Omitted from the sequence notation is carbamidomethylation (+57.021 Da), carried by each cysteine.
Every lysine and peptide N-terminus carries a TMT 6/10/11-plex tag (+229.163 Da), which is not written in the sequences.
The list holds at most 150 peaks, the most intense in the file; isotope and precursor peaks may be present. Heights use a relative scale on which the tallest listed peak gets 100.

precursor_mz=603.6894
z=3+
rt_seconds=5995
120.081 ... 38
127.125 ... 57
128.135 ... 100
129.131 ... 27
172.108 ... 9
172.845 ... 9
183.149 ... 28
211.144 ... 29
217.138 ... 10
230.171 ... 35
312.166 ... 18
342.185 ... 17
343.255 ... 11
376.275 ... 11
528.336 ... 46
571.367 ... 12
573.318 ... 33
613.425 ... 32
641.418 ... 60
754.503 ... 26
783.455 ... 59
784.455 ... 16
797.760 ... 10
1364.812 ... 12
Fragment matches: y5 at 573.318, y7 at 783.455, b1 at 343.255, b3 at 528.336, b4 at 641.418, b5 at 754.503, y3-NH3 at 312.166, a4 at 613.425, internal PL-CO at 183.149, internal PL at 211.144, internal PLM at 342.185, whole tag at 230.171, tag reporter at 127.125, tag reporter at 128.135, tag reporter at 129.131, y7 isotope at 784.455
Likeliest peptide: LQGLLNSAPLMLPGR
Confidence in the match: probable, 90%
PTMs: only the fixed ones
Calculated mass: 1808.0545 Da
Error: -4.5 ppm
Backbone bonds with an ion: 6 of 14
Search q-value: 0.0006
Taxon: Danio rerio
Neutral mass: 1808.046 Da

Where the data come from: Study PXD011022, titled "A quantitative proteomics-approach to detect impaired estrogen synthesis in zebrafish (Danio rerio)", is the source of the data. Organism: Danio rerio. The digesting enzyme was trypsin. Acquired on Q Exactive.